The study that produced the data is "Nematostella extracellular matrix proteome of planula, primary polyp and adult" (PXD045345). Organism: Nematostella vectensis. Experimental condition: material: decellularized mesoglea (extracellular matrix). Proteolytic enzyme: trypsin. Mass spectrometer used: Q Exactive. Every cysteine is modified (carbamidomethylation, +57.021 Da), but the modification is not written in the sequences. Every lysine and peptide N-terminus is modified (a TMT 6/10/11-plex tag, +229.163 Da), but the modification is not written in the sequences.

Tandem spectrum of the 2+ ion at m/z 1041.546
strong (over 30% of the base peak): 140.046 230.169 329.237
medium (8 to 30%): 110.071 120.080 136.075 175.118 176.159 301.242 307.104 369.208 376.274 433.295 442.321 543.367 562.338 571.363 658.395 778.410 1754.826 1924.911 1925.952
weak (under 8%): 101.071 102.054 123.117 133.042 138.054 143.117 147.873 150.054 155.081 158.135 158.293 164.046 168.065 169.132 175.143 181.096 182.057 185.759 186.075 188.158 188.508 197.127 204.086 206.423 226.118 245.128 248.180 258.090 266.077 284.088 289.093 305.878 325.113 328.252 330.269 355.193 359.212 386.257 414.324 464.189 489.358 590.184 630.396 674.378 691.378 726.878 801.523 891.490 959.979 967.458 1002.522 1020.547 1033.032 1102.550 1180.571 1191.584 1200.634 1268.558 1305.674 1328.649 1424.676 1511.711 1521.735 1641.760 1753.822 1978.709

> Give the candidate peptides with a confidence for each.
VIESPFCELSEEGK 99%

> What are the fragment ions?
immonium E 102.054 | immonium F 120.080 | immonium C(cam) 133.042 | whole tag 230.169 | a1 301.242 | b1 329.237 | y1 376.274 | a2 414.324 | y2 433.295 | b2 442.321 | a3 543.367 | y3 562.338 | b3 571.363 | a4 630.396 | b4 658.395 | y4 691.378 | y5 778.410 | y6 891.490 | y7-H2O 1002.522 | parent-NH3²⁺ 1033.032 | y8 1180.571 | b8 1191.584 | y10 1424.676 | y11 1511.711